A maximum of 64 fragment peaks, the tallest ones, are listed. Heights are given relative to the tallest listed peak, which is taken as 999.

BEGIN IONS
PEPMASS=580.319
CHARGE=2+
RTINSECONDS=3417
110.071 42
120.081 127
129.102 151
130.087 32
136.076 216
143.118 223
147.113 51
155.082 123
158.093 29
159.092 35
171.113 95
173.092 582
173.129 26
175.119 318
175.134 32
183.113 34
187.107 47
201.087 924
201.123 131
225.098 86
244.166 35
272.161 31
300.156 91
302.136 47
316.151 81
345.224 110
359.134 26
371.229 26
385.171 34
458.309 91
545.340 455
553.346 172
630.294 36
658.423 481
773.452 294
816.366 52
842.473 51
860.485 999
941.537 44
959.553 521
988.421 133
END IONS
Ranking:
1. AEVSDISIAVR (prob. 0.99)
Modifications: none; Calculated monoisotopic mass: 1158.6245 Da; Intensity explained: 81%; Cleavages seen: 8 of 10; Source protein: Pyruvate kinase (LOC101263236, A0A3Q7HRF8); Residues: 397-407; Species: Solanum lycopersicum; Order not shown by the fragments: A1-E2, A9-V10
Ions assigned: 143.12 is int AV-CO, 158.09 is y1-NH3, 171.11 is int AV, 173.09 is a2, 173.13 is int IS-CO, 175.12 is y1, 183.11 is int IS-H2O, 187.11 is int VS, 201.09 is b2, 201.12 is int IS, 272.16 is a3, 300.16 is b3, 302.14 is int VSD, 316.15 is int EVS, 345.22 is y3, 371.23 is int SIAV, 458.31 is y4, 545.34 is y5, 658.42 is y6, 773.45 is y7, 842.47 is y8-H2O, 860.49 is y8, 941.54 is y9-H2O, 959.55 is y9

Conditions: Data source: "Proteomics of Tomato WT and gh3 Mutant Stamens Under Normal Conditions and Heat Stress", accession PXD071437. Biological source: Solanum lycopersicum. Experimental condition: strain: Micro-Tom; material: stamens from 10 mm floral buds. The digest was prepared with trypsin. MS used: Q Exactive.